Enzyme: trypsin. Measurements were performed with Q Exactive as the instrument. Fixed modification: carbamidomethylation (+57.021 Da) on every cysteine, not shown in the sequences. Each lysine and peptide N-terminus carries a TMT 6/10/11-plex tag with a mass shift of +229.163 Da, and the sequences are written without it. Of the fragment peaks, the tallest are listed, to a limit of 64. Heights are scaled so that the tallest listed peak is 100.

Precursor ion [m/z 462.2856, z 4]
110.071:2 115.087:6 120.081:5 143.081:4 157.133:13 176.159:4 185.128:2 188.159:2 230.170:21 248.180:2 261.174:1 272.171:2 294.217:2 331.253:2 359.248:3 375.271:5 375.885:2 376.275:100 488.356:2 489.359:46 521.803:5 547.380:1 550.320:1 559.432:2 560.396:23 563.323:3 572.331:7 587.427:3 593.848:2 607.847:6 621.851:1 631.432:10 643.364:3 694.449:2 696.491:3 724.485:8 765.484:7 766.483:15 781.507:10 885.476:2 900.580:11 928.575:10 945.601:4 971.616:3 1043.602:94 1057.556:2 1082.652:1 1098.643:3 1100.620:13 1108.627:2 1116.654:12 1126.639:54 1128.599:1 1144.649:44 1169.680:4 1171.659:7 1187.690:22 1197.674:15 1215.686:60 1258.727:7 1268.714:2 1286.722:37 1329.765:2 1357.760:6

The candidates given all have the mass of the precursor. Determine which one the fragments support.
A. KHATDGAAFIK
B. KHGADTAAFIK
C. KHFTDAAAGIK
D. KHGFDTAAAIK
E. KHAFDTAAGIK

Choose D, KHGFDTAAAIK. Matches (b and y ions) = 6 for A, 8 for B, 6 for C, 15 for D and 6 for E.

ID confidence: 99%
Labelled peaks: 110.07 [H immonium] | 115.09 [internal AA-CO] | 120.08 [F immonium] | 143.08 [internal AA] | 157.13 [internal AI-CO] | 185.13 [internal AI] | 230.17 [cleaved tag] | 261.17 [b3^3] | 294.22 [b1^2] | 359.25 [y1-NH3] | 376.28 [y1] | 489.36 [y2] | 559.43 [a1] | 560.40 [y3] | 587.43 [b1] | 631.43 [y4] | 696.49 [a2] | 724.49 [b2] | 781.51 [b3] | 900.58 [a4] | 928.58 [b4] | 1043.60 [b5] | 1116.65 [a6] | 1126.64 [b6-H2O] | 1144.65 [b6] | 1187.69 [a7] | 1197.67 [b7-H2O] | 1215.69 [b7] | 1258.73 [a8] | 1268.71 [b8-H2O] | 1286.72 [b8] | 1329.77 [a9] | 1357.76 [b9]